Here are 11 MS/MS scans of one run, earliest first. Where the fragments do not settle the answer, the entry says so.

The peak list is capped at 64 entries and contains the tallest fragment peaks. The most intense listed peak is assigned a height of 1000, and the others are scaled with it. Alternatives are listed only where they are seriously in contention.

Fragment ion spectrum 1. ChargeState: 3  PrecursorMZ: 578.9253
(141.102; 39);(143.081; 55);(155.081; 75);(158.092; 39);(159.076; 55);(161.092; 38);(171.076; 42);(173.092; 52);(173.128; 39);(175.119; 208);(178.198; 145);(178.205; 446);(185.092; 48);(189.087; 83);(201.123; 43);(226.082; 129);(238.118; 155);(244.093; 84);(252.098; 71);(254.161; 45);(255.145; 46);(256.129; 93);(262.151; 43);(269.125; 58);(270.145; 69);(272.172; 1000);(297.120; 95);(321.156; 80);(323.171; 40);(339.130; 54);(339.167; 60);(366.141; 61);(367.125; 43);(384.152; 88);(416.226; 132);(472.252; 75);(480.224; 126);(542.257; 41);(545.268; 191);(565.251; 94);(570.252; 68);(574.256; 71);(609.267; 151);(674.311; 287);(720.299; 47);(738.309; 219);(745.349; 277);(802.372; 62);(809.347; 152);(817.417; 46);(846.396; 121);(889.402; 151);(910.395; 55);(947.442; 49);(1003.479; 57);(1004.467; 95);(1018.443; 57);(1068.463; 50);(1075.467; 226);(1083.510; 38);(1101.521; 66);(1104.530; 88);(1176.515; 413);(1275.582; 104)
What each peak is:
y1 +R	175.119
y2 +S	262.151
y4 +AM[Oxidation]	480.224
y5 +E	609.267
y6 +E	738.309
y7 +A	809.347
y8 +T	910.395
y10 +GT	1068.463
b2 +EN	244.093
b6	570.252
y1-NH3	158.092
y4-CH4SO	416.226
y5-CH4SO	545.268
y6-CH4SO	674.311
y6-H2O	720.299
y7-CH4SO	745.349
y8-CH4SO	846.396
y9-CH4SO	947.442
y10-CH4SO	1004.467
y11-CH4SO	1101.521
y11-H2O^2	574.256
b2-H2O	226.082
b3-H2O	297.120
b4-H2O	384.152
a6	542.257
internal ASP-H2O	238.118
internal ASP	256.129
internal PAPG	323.171
Match: ENASPAPGTTAEEAM[Oxidation]SR (99%)
Calculated mass: 1733.7526 Da; Precursor error: +0.8 ppm; From protein: Large proline-rich protein BAG6 (Bag6, Q9Z1R2); Neutral mass: 1733.754 Da

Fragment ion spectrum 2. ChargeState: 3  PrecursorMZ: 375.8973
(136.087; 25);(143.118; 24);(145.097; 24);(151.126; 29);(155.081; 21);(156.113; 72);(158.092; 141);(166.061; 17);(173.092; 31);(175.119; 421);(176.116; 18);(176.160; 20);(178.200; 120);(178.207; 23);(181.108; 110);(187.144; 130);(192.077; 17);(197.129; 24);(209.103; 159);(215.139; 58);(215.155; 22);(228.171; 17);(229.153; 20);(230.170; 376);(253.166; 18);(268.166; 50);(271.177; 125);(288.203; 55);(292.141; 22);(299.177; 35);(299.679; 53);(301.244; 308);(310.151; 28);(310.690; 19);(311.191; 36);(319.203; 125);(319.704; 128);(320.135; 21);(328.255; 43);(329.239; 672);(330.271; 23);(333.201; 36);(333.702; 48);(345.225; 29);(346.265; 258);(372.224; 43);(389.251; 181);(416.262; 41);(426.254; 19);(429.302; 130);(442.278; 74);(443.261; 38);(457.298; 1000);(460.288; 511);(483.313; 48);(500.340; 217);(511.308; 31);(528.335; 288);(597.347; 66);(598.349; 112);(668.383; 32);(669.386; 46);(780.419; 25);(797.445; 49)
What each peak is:
y1 +R	175.119
y2 +L	288.203
y3 +T	389.251
y4 +A	460.288
y5 +H	597.347
y5^2	299.177
y6 +A	668.383
b1 +[TMT6plex]-V	329.239
b2 +Q	457.298
b3 +A	528.335
b4^2 +H	333.201
y1-NH3	158.092
y2-NH3	271.177
y3-NH3	372.224
y4-H2O	442.278
y4-NH3	443.261
b3-NH3	511.308
a1	301.244
a2	429.302
a3	500.340
internal AT-CO	145.097
internal AT-H2O	155.081
internal AT	173.092
internal AH-CO	181.108
internal TL-CO	187.144
internal TL-H2O	197.129
internal AH	209.103
internal TL	215.139
internal HAT-H2O	292.141
internal HAT	310.151
whole tag	230.170
y5^2 M+1	299.679
b4^2 M+1	333.702
y5 M+1	598.349
y6 M+1	669.386
Match: [TMT6plex]-VQAHATLR at M+1 (99%)
Calculated mass: 1123.6665 Da; From protein: Dihydropyrimidine dehydrogenase [NADP(+)] (Dpyd, Q8CHR6); Neutral mass: 1124.670 Da (M+1 peak)

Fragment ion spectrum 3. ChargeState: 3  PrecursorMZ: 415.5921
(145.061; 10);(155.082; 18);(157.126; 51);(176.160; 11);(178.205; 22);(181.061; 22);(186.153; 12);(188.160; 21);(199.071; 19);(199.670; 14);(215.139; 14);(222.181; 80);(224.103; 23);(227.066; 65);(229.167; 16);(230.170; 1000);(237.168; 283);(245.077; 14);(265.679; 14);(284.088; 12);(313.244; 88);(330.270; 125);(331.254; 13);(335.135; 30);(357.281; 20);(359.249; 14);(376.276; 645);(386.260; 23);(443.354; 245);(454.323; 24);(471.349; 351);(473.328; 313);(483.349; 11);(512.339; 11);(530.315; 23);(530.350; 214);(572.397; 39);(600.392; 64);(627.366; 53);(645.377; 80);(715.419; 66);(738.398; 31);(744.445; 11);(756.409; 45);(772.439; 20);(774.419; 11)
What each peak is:
y1 +K[TMT6plex]	376.276
y2 +P	473.328
y2^2	237.168
y3 +G	530.350
y3^2	265.679
y4 +D	645.377
y5 +E	774.419
b2 +K[TMT6plex]L	471.349
b3 +E	600.392
b4 +D	715.419
b5 +G	772.439
y1-NH3	359.249
y3-H2O	512.339
y4-H2O	627.366
y5-H2O	756.409
b2-NH3	454.323
a1	330.270
a2	443.354
a3	572.397
a5	744.445
internal GP	155.082
internal ED-H2O	227.066
internal ED	245.077
whole tag	230.170
Match: K[TMT6plex]LEDGPK[TMT6plex] (75%) / something unlisted (25%)
Neutral mass: 1243.754 Da

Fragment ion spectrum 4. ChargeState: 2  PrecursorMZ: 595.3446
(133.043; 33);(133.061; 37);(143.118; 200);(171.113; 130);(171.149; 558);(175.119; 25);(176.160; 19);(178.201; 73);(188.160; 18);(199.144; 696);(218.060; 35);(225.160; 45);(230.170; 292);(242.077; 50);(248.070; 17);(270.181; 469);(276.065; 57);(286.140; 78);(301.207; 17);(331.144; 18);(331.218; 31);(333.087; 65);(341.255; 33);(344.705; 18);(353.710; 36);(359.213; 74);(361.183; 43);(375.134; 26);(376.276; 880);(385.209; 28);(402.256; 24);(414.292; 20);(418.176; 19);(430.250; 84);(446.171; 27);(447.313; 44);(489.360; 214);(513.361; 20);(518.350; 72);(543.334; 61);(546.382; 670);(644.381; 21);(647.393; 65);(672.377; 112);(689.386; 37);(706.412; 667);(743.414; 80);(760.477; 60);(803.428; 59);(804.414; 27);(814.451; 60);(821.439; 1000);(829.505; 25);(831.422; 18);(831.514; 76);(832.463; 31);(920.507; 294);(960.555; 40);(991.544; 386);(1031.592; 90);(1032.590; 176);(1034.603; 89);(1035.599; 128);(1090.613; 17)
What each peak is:
y1 +K[TMT6plex]	376.276
y2 +I	489.360
y3 +G	546.382
y4 +C[Carbamidomethyl]	706.412
y4^2	353.710
y5 +D	821.439
y6 +V	920.507
y7 +A	991.544
y8 +V	1090.613
b2 +VV	199.144
b3 +A	270.181
y4-NH3	689.386
y5-H2O	803.428
y5-NH3	804.414
a2	171.149
internal VA-CO	143.118
internal VA	171.113
internal C[Carbamidomethyl]G	218.060
internal DC[Carbamidomethyl]-CO	248.070
internal DC[Carbamidomethyl]	276.065
internal AVD	286.140
internal C[Carbamidomethyl]GI	331.144
internal DC[Carbamidomethyl]G	333.087
internal VDC[Carbamidomethyl]	375.134
internal VAVD	385.209
internal AVDC[Carbamidomethyl]	446.171
C(cam) immonium	133.043
whole tag	230.170
Match: VVAVDC[Carbamidomethyl]GIK[TMT6plex] (99%)
Calculated mass: 1188.6739 Da; Precursor error: +0.6 ppm; From protein: Carbamoyl-phosphate synthase [ammonia], mitochondrial (Cps1, Q8C196); Neutral mass: 1188.675 Da

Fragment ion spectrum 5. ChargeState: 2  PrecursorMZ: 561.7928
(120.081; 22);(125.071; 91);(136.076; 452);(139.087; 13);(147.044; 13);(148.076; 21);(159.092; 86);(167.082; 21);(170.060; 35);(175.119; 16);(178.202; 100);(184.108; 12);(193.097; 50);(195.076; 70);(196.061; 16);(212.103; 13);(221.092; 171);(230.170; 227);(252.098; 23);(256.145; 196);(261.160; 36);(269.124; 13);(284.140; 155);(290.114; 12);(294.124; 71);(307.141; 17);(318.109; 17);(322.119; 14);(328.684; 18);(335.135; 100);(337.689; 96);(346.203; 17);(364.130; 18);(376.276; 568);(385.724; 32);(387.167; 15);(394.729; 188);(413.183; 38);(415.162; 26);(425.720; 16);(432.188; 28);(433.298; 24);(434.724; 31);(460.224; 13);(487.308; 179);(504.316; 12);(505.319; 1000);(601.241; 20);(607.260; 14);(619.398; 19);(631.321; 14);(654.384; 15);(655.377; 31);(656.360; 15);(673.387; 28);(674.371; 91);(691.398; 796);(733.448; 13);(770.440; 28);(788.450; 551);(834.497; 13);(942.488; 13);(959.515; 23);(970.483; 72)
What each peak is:
y1 +K[TMT6plex]	376.276
y2 +E	505.319
y3 +W	691.398
y4 +P	788.450
y4^2	394.729
y6 +GN	959.515
b2 +YG	221.092
b3 +N	335.135
b4 +P	432.188
y2-H2O	487.308
y3-H2O	673.387
y3-NH3	674.371
y4-H2O	770.440
y4-H2O^2	385.724
y6-NH3	942.488
b3-NH3	318.109
b4-NH3	415.162
b5-NH3	601.241
a2	193.097
a3	307.141
internal NP-CO	184.108
internal NP	212.103
internal PW-CO	256.145
internal GNP	269.124
internal PW	284.140
internal PWE	413.183
Y immonium	136.076
W immonium	159.092
whole tag	230.170
Match: YGNPWEK[TMT6plex] (99%)
Calculated mass: 1121.5708 Da; Precursor error: +0.2 ppm; Neutral mass: 1121.571 Da

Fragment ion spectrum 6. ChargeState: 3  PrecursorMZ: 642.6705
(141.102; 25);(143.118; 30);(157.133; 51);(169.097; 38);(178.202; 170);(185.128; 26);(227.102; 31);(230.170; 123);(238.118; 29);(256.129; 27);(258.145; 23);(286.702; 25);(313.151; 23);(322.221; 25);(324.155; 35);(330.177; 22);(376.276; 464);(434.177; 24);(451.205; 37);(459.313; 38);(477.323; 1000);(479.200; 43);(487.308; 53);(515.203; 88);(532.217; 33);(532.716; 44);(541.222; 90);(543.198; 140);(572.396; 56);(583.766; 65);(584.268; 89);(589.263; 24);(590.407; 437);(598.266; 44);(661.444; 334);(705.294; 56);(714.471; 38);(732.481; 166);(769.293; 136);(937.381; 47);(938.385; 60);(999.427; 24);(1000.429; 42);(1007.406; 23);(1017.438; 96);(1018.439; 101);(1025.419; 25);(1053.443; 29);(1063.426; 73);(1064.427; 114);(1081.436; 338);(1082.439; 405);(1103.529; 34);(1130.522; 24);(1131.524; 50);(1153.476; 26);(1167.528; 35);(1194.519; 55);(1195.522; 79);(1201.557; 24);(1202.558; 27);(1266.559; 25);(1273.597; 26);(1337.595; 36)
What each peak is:
y1 +K[TMT6plex]	376.276
y2 +T	477.323
y3 +L	590.407
y4 +A	661.444
y5 +A	732.481
b5	543.198
b7 +PE	769.293
b9 +PA	937.381
b11 +SG	1081.436
b11^2	541.222
b12 +L	1194.519
y2-H2O	459.313
y3-H2O	572.396
y3-H2O^2	286.702
y4-H2O^2	322.221
y5-H2O	714.471
b5-CH4SO	479.200
b7-CH4SO	705.294
b11-CH4SO	1017.438
b11-H2O	1063.426
b11-H2O^2	532.217
b12-CH4SO	1130.522
b13-CH4SO	1201.557
a5	515.203
a11	1053.443
internal PA-CO	141.102
internal LA-CO	157.133
internal PA	169.097
internal LA	185.128
internal PE	227.102
internal PAS-H2O	238.118
internal PAS	256.129
internal SGL	258.145
internal PASG	313.151
internal PEP	324.155
whole tag	230.170
b11-CH4SO M+1	1018.439
b11 M+1	1082.439
b12 M+1	1195.522
b13-CH4SO M+1	1202.558
Match: SNM[Oxidation]GHPEPASGLAALTK[TMT6plex] (95%)
Calculated mass: 1924.9880 Da; Precursor error: +0.9 ppm; From protein: Fatty acid synthase (Fasn, P19096); Neutral mass: 1924.990 Da

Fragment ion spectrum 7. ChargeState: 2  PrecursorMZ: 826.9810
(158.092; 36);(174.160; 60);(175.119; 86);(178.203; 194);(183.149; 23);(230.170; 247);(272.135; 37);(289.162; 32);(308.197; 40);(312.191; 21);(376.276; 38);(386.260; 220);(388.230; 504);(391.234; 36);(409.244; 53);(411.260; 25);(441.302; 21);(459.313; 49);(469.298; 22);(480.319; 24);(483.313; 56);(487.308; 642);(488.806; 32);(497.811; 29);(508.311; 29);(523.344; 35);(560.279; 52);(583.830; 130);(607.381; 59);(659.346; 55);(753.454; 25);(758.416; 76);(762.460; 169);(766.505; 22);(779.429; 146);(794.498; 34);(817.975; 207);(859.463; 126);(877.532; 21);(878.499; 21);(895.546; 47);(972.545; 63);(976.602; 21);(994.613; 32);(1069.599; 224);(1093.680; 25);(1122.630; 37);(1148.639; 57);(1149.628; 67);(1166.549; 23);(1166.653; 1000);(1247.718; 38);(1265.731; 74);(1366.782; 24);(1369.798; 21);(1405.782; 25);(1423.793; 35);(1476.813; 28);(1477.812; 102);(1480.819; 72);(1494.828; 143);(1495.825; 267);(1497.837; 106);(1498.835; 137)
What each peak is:
y1 +R	175.119
y3 +GG	289.162
y4 +V	388.230
y6 +GD	560.279
y7 +V	659.346
y8 +V	758.416
y9 +T	859.463
y10 +I	972.545
y11 +P	1069.599
y12 +P	1166.653
y12^2	583.830
y13^2 +K[TMT6plex]	762.460
b2 +EK[TMT6plex]	487.308
b5 +PPI	794.498
b6 +T	895.546
b7 +V	994.613
b7^2	497.811
b8 +V	1093.680
b10 +GD	1265.731
y1-NH3	158.092
y3-NH3	272.135
y12-H2O	1148.639
y12-NH3	1149.628
y13-H2O^2	753.454
b2-H2O	469.298
b6-H2O	877.532
b7-H2O	976.602
b7-H2O^2	488.806
b10-H2O	1247.718
a2	459.313
a5	766.505
parent-H2O^2	817.975
internal PPI	308.197
internal PIT	312.191
internal PPIT	409.244
internal PITV	411.260
internal PPITV	508.311
internal PPITVV	607.381
whole tag	230.170
Match: EK[TMT6plex]PPITVVGDVGGR (99%)
Calculated mass: 1651.9460 Da; Precursor error: +0.9 ppm; Neutral mass: 1651.947 Da

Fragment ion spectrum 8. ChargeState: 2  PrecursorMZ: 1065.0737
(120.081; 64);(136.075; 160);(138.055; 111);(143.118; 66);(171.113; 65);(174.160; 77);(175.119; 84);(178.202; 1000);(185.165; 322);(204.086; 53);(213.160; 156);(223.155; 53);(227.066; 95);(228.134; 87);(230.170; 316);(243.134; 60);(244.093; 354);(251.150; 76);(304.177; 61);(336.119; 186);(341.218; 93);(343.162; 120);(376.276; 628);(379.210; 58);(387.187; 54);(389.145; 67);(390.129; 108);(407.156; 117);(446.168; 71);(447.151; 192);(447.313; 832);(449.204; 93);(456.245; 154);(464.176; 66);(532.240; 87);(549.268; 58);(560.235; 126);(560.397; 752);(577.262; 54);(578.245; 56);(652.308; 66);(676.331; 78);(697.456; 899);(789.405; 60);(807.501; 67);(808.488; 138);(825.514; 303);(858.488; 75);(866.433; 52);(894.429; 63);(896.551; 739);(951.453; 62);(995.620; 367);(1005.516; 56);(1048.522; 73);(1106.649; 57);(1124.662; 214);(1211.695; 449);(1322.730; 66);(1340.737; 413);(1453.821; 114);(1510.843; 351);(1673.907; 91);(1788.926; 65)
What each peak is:
y1 +K[TMT6plex]	376.276
y2 +A	447.313
y3 +L	560.397
y4 +H	697.456
y5 +Q	825.514
y6 +A	896.551
y7 +V	995.620
y8 +E	1124.662
y9 +S	1211.695
y10 +E	1340.737
y11 +L	1453.821
y12 +G	1510.843
y13 +Y	1673.907
y14 +D	1788.926
b2 +LV	213.160
b3 +Q	341.218
b4 +D	456.245
b6 +YG	676.331
y5-NH3	808.488
y8-H2O	1106.649
y10-H2O	1322.730
a2	185.165
internal GL-CO	143.118
internal GL	171.113
internal HL-CO	223.155
internal VQ	228.134
internal LE	243.134
internal QD	244.093
internal HL	251.150
internal DYG	336.119
internal VQD	343.162
internal QHL	379.210
internal GLES	387.187
internal QDY	407.156
internal DYGL	449.204
internal QDYG	464.176
Y immonium	136.075
whole tag	230.170
Match: LVQDYGLESEVAQHLAK[TMT6plex] (99%)
Calculated mass: 2128.1367 Da; Precursor error: -1.8 ppm; From protein: Glycerol-3-phosphate dehydrogenase, mitochondrial (Gpd2, Q64521); Neutral mass: 2128.133 Da

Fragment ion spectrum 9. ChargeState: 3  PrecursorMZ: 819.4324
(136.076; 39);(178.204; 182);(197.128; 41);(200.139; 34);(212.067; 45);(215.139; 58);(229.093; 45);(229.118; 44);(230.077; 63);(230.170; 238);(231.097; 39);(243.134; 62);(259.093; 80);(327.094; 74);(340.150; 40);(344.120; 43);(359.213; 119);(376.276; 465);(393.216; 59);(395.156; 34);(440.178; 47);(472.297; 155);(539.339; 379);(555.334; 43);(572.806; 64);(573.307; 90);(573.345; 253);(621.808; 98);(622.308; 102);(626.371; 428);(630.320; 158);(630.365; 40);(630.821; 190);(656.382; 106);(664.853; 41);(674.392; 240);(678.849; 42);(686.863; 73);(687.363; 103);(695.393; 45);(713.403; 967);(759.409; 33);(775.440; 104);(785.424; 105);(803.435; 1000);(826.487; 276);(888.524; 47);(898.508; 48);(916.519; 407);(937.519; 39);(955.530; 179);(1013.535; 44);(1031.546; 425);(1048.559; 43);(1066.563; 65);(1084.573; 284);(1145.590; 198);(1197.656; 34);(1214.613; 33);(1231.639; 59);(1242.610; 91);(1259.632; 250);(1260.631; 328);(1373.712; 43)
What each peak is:
y1 +K[TMT6plex]	376.276
y2 +Y	539.339
y3 +S	626.371
y4 +S	713.403
y5 +I	826.487
y6 +Q[Deamidated]	955.530
y7 +E	1084.573
y8 +I	1197.656
b1 +[TMT6plex]-E	359.213
b2 +L	472.297
b3 +T	573.345
b4 +T	674.392
b5 +E	803.435
b6 +I	916.519
b7 +D	1031.546
b8 +N	1145.590
b9 +N	1259.632
y4-H2O	695.393
y6-H2O	937.519
y7-H2O	1066.563
b3-H2O	555.334
b4-H2O	656.382
b5-H2O	785.424
b6-H2O	898.508
b7-H2O	1013.535
b9-NH3	1242.610
a5	775.440
a6	888.524
a9	1231.639
internal LT-H2O	197.128
internal LT	215.139
internal NN	229.093
internal ID	229.118
internal DN	230.077
internal TE	231.097
internal EI	243.134
internal EQ[Deamidated]	259.093
internal DNN	344.120
Y immonium	136.076
whole tag	230.170
b9 M+1	1260.631
Match: [TMT6plex]-ELTTEIDNNIEQ[Deamidated]ISSYK[TMT6plex] (99%)
Calculated mass: 2455.2736 Da; Precursor error: +0.7 ppm; From protein: Keratin, type I cytoskeletal 10 (KRT10, P13645); Neutral mass: 2455.275 Da

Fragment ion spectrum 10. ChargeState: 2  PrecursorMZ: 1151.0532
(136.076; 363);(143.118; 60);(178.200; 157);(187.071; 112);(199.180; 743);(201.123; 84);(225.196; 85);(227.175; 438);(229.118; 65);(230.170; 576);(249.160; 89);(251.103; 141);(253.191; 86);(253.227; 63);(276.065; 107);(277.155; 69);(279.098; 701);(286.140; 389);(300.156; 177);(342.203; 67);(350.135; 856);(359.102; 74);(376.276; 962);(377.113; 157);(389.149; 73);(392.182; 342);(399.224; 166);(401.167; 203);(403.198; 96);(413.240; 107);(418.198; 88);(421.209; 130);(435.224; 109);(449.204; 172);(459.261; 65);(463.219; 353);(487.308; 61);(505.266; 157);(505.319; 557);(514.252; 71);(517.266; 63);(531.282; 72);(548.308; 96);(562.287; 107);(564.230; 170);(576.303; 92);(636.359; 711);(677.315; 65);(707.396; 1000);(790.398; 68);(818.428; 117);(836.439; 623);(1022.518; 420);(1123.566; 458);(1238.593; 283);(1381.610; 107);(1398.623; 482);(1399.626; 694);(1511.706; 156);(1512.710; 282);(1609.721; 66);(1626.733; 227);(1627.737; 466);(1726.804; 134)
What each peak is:
y1 +K[TMT6plex]	376.276
y2 +E	505.319
y3 +M	636.359
y4 +A	707.396
y5 +E	836.439
y6 +W	1022.518
y7 +T	1123.566
y8 +D	1238.593
y9 +C[Carbamidomethyl]	1398.623
y10 +I	1511.706
y11 +D	1626.733
b2 +LI	227.175
b4 +YD	505.266
b5 +A	576.303
b7 +VD	790.398
y2-H2O	487.308
y5-H2O	818.428
y11-NH3	1609.721
a2	199.180
a5	548.308
internal DA	187.071
internal DI-CO	201.123
internal DI	229.118
internal IY-CO	249.160
internal YD-CO	251.103
internal C[Carbamidomethyl]D	276.065
internal IY	277.155
internal YD	279.098
internal DAV	286.140
internal YDA	350.135
internal C[Carbamidomethyl]DT-H2O	359.102
internal C[Carbamidomethyl]DT	377.113
internal DIC[Carbamidomethyl]	389.149
internal IYD	392.182
internal AVDI	399.224
internal DAVD	401.167
internal YDAV	449.204
internal IYDA	463.219
Y immonium	136.076
whole tag	230.170
y9 M+1	1399.626
y10 M+1	1512.710
Match: LIYDAVDIC[Carbamidomethyl]DTWEAMEK[TMT6plex] (99%)
Calculated mass: 2300.0908 Da; Precursor error: +0.5 ppm; From protein: Estradiol 17 beta-dehydrogenase 5 (Akr1c6, P70694); Neutral mass: 2300.092 Da

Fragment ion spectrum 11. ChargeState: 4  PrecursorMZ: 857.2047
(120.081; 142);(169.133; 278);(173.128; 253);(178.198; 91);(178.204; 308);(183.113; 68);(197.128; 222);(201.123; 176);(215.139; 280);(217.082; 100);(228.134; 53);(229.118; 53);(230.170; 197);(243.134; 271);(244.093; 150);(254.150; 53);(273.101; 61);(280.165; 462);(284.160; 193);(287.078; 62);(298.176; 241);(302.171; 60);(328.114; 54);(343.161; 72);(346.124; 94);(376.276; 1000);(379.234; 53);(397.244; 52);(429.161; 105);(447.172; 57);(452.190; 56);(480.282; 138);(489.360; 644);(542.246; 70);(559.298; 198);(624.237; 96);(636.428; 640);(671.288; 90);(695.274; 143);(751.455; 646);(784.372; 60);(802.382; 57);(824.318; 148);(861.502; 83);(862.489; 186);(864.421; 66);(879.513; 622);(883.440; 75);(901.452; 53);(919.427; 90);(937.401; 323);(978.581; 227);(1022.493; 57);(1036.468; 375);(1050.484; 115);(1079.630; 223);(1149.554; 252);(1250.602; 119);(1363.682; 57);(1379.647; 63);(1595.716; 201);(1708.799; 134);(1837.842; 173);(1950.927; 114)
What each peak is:
y1 +K[TMT6plex]	376.276
y2 +L	489.360
y3 +F	636.428
y4 +D	751.455
y5 +Q	879.513
y6 +V	978.581
y7 +T	1079.630
b2 +LE	243.134
b7	802.382
b8 +V	901.452
b17	1837.842
b17^2	919.427
b18 +I	1950.927
y5-H2O	861.502
y5-NH3	862.489
b6-H2O	671.288
b7-H2O	784.372
b8-H2O	883.440
a2	215.139
a3	302.171
internal PV-CO	169.133
internal VT-CO	173.128
internal VT-H2O	183.113
internal PV	197.128
internal VT	201.123
internal ES	217.082
internal VQ	228.134
internal DI	229.118
internal QD	244.093
internal PVT-H2O	280.165
internal PVT	298.176
internal ESE-H2O	328.114
internal VQD	343.161
internal ESE	346.124
internal PVTV	397.244
internal SEET	447.172
internal HDAQ	452.190
F immonium	120.081
whole tag	230.170
Match: LESEETIVLEAHDAQGDIPVTVTVQDFLK[TMT6plex] (90%)
Calculated mass: 3424.7816 Da; Precursor error: +2.4 ppm; From protein: Complement C3 (C3, P01027); Neutral mass: 3424.790 Da

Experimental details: Derived from Mus musculus. Recorded for this sample: run type: fraction series; material: liver; genotype: Hlcs floxed; time: 24 h fasted; tmt mix: eGFP-injected control and iCre-injected Hlcs liver knockout; fraction: 16. The protein sample was treated with trypsin for digestion. For these measurements the instrument was Orbitrap Fusion Lumos and fragmentation was done by HCD.